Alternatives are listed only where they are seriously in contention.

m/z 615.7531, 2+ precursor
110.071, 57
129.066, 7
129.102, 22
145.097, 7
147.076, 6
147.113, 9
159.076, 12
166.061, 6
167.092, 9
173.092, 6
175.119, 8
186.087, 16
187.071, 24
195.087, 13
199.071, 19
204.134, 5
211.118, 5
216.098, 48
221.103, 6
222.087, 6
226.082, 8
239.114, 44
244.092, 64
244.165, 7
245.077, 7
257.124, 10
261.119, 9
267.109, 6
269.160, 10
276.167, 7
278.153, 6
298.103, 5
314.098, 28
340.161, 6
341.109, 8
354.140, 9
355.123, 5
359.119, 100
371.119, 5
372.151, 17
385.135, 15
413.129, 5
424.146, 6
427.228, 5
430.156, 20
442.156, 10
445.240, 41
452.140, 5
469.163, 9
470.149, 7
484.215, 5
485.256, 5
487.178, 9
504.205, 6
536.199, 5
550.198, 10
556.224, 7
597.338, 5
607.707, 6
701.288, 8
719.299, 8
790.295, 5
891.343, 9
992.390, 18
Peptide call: THTTC[Carbamidomethyl]SC[Carbamidomethyl]NHL (80%); else other (20%)
Precursor neutral mass: 1229.492 Da
Annotated peaks: 110.071 [imm H] | 211.118 [a2] | 221.103 [b2-H2O] | 239.114 [b2] | 269.160 [y2] | 340.161 [b3] | 556.224 [y9-H2O 2+] | 790.295 [y6] | 891.343 [y7] | 992.390 [y8]

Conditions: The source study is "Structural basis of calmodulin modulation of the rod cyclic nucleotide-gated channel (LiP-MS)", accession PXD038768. The sample is from Bos taurus. Rod outer segments in LiP buffer, calmodulin titration, 5 min proteinase K or water, boiled, deoxycholate, TCEP/iodoacetamide, trypsin/Lys-C, C18 cleanup; Easy-nLC 1200 C18 120 min gradient, Orbitrap Exploris 480, 41-window DIA; pooled DDA for library. Sample conditions: material: rod outer segment membranes. Protease: trypsin. The instrument was Orbitrap Exploris 480, and the fragmentation method was HCD.